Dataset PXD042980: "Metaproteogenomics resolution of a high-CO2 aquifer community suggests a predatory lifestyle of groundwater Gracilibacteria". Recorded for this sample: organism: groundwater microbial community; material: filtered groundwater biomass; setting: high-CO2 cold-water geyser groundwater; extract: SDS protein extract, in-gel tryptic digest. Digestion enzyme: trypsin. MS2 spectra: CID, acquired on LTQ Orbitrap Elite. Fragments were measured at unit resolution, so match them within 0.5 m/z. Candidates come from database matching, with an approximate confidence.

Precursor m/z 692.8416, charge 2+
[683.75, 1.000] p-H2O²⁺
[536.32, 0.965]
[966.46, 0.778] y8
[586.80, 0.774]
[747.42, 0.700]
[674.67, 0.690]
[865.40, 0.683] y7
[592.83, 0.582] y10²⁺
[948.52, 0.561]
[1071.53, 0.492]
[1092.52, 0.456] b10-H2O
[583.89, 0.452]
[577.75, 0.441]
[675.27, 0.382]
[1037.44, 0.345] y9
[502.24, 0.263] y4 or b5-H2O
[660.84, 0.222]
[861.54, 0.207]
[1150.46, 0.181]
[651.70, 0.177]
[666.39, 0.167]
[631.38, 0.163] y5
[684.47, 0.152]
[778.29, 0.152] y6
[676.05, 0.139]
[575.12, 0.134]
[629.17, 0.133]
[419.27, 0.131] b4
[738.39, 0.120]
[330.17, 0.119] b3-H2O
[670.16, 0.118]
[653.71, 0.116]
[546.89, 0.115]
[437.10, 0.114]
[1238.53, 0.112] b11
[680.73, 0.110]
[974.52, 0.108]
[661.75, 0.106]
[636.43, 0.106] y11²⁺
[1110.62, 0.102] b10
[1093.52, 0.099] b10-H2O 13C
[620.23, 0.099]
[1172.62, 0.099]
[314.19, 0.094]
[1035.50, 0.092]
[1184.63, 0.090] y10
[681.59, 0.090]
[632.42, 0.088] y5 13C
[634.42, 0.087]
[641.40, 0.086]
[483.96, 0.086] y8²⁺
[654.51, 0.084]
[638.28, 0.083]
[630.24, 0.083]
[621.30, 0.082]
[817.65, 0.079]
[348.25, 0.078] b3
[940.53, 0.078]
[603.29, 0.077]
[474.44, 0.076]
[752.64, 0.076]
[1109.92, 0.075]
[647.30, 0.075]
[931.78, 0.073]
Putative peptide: LSFATSM[+15.9949]ENLQK
Confidence: 99%
Mods: oxidation on M7 | Monoisotopic mass: 1383.6704 Da | Measured neutral mass: 1383.669 Da